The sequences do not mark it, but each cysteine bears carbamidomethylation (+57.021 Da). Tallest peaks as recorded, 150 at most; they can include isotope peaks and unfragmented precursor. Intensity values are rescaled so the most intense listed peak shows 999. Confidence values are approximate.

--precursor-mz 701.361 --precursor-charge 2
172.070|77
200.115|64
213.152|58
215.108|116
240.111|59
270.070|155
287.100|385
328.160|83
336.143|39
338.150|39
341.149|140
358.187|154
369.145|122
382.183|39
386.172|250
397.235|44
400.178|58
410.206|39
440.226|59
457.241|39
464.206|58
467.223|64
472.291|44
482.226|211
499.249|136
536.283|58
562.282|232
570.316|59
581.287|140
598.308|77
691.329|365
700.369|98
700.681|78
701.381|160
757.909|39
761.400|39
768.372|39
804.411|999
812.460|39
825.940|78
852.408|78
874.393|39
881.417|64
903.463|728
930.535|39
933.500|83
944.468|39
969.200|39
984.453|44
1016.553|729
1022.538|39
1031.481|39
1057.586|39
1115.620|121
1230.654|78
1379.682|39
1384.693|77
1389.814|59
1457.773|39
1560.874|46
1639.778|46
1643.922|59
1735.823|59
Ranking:
#1 GNDVLVIECNLR: almost certain
PTMs: only the fixed ones; Calculated mass: 1400.7082 Da; Matched intensity: 63%; Bonds covered: 7 of 11; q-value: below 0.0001; Protein: Carbamoyl-phosphate synthase [ammonia], mitochondrial (Cps1, Q8C196); Location: 1248-1259; Observed mass: 1400.707 Da; Stretches of unproven order: G1-N2, C9-R12
Assignments:
804.411 → y6
1016.553 → y8
903.463 → y7
287.100 → b3
691.329 → y5
386.172 → b4
562.282 → y4
482.226 → b5-NH3
270.070 → b3-NH3
581.287 → b6-NH3
499.249 → b5
369.145 → b4-NH3
1115.620 → y9
1230.654 → y10
172.070 → b2
598.308 → b6

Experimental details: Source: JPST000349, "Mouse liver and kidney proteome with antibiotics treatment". Taxonomy: Mus musculus. Conditions of this sample: material: liver. Enzyme used for proteolysis: trypsin. The data come from TripleTOF 5600.